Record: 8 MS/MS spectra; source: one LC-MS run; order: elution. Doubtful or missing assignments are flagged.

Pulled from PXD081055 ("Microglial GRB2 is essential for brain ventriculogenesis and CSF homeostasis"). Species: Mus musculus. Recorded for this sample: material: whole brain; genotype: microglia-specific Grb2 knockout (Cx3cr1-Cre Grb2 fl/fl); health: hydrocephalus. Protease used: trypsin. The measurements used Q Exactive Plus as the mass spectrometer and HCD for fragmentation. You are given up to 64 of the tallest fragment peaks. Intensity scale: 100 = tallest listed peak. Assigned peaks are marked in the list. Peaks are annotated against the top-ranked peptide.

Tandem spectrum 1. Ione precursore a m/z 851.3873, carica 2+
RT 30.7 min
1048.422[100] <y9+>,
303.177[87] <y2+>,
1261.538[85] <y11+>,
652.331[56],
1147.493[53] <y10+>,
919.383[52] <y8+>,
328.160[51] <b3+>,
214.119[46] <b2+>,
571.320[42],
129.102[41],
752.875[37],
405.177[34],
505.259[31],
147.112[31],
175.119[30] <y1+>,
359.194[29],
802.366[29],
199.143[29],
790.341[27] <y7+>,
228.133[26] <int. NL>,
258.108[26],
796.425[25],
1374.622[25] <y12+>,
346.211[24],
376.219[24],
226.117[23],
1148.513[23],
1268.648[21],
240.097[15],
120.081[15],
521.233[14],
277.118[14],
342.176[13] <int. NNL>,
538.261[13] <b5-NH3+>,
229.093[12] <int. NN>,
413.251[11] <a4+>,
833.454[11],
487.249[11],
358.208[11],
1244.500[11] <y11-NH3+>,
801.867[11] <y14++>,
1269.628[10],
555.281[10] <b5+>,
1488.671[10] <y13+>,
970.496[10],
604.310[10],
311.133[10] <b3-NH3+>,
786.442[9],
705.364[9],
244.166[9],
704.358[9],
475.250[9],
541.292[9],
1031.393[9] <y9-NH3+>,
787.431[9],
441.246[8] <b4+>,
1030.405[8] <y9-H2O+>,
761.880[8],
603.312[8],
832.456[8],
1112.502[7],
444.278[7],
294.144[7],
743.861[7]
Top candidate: VNNLNVEENNSGDQR
Est. probability: 90%
Calculated mass: 1700.7714 Da
Error: -6.7 ppm
Cleavages seen: 10 of 14
Source protein: Melanoma-associated antigen D1 (Maged1, Q9QYH6)

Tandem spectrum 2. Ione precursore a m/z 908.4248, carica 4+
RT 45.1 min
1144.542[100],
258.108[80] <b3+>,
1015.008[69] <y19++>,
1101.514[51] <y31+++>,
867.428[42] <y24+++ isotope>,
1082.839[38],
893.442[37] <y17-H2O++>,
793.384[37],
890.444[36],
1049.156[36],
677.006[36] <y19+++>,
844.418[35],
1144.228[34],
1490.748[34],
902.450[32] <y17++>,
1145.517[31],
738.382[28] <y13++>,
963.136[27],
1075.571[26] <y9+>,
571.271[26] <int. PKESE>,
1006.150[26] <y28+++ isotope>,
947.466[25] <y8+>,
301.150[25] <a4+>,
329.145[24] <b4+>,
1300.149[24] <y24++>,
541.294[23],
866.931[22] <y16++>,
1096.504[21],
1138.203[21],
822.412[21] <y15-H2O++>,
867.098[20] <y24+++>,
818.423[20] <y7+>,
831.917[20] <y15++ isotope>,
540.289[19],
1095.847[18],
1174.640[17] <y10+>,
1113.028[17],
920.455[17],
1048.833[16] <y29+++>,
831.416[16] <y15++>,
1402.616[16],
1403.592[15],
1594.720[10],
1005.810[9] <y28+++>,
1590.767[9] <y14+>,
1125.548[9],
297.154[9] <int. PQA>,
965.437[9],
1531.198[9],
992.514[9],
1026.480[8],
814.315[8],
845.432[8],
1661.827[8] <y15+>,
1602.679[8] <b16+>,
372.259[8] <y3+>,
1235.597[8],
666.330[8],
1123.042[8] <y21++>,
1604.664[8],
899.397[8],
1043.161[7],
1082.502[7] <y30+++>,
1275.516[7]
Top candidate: AEGAGTEEEGTPKESEPQAAADATEVKESTEEKPK
Est. probability: 99%
Calculated mass: 3629.6704 Da
Error: -0.1 ppm
Cleavages seen: 18 of 34
Source protein: Brain acid soluble protein 1 (Basp1, Q91XV3)

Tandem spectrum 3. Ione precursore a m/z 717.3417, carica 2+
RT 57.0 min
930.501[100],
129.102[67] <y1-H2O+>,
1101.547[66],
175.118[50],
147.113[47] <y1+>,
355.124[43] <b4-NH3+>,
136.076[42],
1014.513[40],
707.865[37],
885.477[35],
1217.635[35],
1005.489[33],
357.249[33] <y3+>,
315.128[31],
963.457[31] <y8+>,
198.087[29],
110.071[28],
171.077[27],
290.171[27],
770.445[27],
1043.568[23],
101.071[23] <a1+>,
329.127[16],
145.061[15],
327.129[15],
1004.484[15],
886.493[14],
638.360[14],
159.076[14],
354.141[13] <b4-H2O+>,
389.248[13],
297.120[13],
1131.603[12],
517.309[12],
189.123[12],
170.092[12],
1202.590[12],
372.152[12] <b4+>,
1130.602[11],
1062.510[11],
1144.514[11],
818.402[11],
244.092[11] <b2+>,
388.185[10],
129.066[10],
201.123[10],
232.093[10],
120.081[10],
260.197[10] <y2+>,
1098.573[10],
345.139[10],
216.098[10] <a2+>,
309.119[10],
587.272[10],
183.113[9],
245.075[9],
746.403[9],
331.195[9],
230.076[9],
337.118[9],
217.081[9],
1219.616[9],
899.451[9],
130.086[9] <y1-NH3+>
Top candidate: QDGAVAM[+15.9949]EMQPLK
Est. probability: 65%
Alternative assignments: QDGAVAMEM[+15.9949]QPLK [30%]
Source protein: Calcium-transporting ATPase (Atp2b3, Q0VF55)

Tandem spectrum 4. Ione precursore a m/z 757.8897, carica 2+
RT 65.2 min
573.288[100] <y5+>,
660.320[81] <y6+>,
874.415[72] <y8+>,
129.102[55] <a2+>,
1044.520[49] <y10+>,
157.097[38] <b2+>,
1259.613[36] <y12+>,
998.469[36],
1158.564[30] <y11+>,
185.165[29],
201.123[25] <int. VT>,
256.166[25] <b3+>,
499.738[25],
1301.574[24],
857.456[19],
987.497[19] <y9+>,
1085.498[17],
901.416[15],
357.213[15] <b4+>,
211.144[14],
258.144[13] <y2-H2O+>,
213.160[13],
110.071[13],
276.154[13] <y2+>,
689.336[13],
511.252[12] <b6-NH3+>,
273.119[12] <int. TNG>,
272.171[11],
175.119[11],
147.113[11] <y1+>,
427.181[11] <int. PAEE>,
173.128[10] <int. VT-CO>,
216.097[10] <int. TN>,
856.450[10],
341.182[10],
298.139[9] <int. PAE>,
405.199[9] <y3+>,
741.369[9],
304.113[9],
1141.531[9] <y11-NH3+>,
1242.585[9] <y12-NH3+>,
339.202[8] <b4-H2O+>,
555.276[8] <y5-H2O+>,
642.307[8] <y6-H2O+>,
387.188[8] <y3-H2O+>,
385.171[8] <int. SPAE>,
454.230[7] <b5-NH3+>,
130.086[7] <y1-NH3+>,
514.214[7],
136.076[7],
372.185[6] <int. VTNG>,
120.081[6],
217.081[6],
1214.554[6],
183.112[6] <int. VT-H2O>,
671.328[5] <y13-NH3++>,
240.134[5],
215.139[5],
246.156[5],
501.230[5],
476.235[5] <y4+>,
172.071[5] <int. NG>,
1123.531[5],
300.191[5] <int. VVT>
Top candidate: GVVTNGLDVSPAEEK
Est. probability: 99%
Calculated mass: 1513.7624 Da
Error: +1.6 ppm
Cleavages seen: 12 of 14
Source protein: Neurofilament medium polypeptide (Nefm, P08553)

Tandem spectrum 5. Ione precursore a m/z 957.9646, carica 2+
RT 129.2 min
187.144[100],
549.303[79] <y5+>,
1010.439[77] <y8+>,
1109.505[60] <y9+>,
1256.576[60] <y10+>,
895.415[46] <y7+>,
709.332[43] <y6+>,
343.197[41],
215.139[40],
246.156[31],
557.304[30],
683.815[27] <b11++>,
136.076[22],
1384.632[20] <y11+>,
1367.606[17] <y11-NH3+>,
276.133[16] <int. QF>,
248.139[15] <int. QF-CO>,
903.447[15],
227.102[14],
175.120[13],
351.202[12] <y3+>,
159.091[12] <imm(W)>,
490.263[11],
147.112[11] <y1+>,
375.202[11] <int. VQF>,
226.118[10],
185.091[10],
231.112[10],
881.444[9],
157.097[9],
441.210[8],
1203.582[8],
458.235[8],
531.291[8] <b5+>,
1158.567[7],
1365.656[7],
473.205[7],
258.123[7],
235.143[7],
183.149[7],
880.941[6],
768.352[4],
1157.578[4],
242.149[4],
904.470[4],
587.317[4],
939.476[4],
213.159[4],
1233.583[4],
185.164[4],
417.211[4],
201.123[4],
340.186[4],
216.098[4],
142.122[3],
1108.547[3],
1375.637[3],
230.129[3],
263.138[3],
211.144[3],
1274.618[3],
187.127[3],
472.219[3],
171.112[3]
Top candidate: SRTSVQFVDWC[+57.0215]PTGFK
Est. probability: 99%
Calculated mass: 1913.9094 Da
Error: +2.7 ppm
Cleavages seen: 9 of 15
Source protein: Tubulin alpha chain-like 3 (Tubal3, Q3UX10)

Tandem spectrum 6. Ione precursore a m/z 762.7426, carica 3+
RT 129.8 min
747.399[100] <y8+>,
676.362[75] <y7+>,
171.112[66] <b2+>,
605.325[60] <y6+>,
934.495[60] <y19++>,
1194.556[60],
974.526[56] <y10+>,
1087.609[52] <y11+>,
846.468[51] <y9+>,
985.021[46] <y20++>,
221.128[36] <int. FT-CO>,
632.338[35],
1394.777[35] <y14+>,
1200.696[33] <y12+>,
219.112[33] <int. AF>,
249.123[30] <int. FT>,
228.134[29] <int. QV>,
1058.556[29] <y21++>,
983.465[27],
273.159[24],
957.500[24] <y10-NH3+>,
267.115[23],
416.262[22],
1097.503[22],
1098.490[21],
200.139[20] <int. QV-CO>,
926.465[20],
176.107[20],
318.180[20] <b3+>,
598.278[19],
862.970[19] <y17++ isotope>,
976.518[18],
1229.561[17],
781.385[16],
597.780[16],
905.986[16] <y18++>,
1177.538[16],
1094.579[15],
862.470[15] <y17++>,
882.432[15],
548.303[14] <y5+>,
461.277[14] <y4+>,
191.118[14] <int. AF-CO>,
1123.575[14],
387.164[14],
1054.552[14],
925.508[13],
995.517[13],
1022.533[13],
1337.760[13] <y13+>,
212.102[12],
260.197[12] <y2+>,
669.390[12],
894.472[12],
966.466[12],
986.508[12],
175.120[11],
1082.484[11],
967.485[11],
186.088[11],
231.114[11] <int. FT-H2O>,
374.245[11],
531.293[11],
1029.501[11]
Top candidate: VAFTGSTEVGHLIQVAAGSSNLK
Est. probability: 99%
Calculated mass: 2285.2016 Da
Error: +1.9 ppm
Cleavages seen: 17 of 22
Source protein: Aldehyde dehydrogenase, mitochondrial (Aldh2, P47738)

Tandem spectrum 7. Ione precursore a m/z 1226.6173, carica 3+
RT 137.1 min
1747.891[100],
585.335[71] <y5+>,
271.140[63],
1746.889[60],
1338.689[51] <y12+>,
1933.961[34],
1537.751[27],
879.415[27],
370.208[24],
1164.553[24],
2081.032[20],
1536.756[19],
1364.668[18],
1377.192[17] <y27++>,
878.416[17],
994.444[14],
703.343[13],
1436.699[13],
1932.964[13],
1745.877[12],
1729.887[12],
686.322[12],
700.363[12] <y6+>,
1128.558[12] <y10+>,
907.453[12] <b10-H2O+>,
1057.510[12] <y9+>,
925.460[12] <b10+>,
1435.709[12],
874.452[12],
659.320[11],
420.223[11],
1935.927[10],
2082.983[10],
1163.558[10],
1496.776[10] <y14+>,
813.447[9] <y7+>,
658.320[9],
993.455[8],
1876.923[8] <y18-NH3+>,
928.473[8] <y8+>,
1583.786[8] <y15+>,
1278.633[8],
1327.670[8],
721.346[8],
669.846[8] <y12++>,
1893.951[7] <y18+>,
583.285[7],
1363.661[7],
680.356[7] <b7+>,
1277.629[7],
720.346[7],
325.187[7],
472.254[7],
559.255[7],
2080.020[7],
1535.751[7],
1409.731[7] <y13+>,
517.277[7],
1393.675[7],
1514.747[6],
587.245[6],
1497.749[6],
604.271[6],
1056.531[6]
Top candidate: AEPTPLASSAPPAGSLYSSPVNSSAPLAEDIDPELAR
Est. probability: 90%
Calculated mass: 3676.8108 Da
Error: +5.2 ppm
Cleavages seen: 13 of 36
Source protein: Hepatocyte growth factor-regulated tyrosine kinase substrate (Hgs, Q99LI8)

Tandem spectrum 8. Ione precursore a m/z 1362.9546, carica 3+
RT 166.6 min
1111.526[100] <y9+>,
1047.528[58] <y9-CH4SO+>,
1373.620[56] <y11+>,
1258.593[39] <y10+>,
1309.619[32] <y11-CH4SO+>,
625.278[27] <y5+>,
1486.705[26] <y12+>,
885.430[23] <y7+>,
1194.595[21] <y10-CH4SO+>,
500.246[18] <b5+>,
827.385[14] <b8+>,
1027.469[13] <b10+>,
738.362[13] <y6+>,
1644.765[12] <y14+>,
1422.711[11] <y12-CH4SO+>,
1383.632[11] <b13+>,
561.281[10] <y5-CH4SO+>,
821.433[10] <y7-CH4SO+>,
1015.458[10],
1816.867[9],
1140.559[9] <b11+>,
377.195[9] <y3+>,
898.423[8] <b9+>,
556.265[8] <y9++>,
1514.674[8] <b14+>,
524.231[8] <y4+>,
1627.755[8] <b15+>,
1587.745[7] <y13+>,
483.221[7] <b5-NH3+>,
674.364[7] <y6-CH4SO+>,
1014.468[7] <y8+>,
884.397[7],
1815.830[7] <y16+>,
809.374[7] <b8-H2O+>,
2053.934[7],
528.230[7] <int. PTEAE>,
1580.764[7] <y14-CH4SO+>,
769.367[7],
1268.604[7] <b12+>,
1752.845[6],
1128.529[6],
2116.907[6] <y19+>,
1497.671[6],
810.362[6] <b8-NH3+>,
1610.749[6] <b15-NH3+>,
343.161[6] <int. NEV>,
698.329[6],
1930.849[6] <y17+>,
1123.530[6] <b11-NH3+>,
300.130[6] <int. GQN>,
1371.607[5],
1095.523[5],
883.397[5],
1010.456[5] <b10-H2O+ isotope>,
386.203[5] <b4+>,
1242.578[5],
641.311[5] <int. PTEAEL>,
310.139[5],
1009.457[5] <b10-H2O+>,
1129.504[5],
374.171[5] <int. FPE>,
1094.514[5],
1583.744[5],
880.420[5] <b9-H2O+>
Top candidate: SLGQNPTEAELQDMINEVDADGNGTIDFPEFLTM[+15.9949]MAR with an M+1 precursor
Est. probability: 90%
Calculated mass: 4084.8340 Da
Cleavages seen: 25 of 36